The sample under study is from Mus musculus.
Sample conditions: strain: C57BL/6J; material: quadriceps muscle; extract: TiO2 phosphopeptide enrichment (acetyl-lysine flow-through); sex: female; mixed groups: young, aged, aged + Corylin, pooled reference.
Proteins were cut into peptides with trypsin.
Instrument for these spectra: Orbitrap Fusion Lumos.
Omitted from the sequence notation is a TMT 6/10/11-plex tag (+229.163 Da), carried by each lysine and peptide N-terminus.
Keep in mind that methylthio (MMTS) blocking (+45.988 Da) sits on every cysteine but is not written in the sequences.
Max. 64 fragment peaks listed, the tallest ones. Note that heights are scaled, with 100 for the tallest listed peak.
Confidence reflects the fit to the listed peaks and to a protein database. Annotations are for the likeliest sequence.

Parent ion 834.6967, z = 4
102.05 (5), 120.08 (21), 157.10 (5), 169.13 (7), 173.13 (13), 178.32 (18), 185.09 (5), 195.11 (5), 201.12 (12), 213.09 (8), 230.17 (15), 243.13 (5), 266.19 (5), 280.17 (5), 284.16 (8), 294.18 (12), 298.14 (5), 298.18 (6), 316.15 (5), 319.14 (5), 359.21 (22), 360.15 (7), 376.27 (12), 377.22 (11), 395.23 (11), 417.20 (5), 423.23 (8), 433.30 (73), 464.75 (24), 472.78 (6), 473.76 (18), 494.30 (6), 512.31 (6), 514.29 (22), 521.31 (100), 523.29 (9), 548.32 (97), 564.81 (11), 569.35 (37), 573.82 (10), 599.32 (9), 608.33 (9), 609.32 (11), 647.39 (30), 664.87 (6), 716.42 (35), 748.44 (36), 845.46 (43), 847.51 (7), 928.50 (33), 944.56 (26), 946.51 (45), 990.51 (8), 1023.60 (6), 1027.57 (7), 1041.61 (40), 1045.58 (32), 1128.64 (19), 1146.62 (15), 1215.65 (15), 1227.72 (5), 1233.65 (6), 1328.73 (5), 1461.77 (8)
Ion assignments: 376.27 y1+ +K; 433.30 y2+ +G; 548.32 y3+ +N[+0.9840]; 647.39 y4+ +V; 748.44 y5+ +T; 847.51 y6+ +V; 944.56 y7+ +P; 472.78 y7++; 1041.61 y8+ +P; 521.31 y8++; 1128.64 y9+ +S; 1227.72 y10+ +V; 359.21 b1+ +E; 569.35 b3+ +PL; 716.42 b4+ +F; 845.46 b5+ +E; 946.51 b6+ +T; 1045.58 b7+ +V; 1146.62 b8+ +T; 1233.65 b9+ +S; 1461.77 b11+ +LD; 1023.60 y8-H2O+; 512.31 y8-H2O++; 928.50 b6-H2O+; 1027.57 b7-H2O+; 1215.65 b9-H2O+; 1328.73 b10-H2O+; 157.10 int. SP-CO; 173.13 int. TV-CO; 185.09 int. SP; 195.11 int. PP; 201.12 int. TV; 243.13 int. LE; 280.17 int. PVT-H2O; 284.16 int. VSP; 294.18 int. PPV; 298.14 int. SLD-H2O; 298.18 int. PVT; 316.15 int. SLD; 319.14 int. FGN; 395.23 int. PPVT; 417.20 int. TSLD; 494.30 int. PPVTV; 609.32 int. PPVTVN[+0.9840]; 102.05 imm E; 120.08 imm F; 230.17 cleaved tag
Candidate sequences:
1) EPLFETVTSLDSFGNLEVSPPVTVN[+0.9840]GK, probability 0.99
Formula: C145[13C]8H241N31[15N]2O49; Calculated mass: 3334.7590 Da; Error: -0.4 ppm; Bond coverage: 19 of 26; Taxon: Mus musculus; Observed mass: 3334.758 Da; Order not shown by the fragments: P2-L3, L10-D11, S12-E17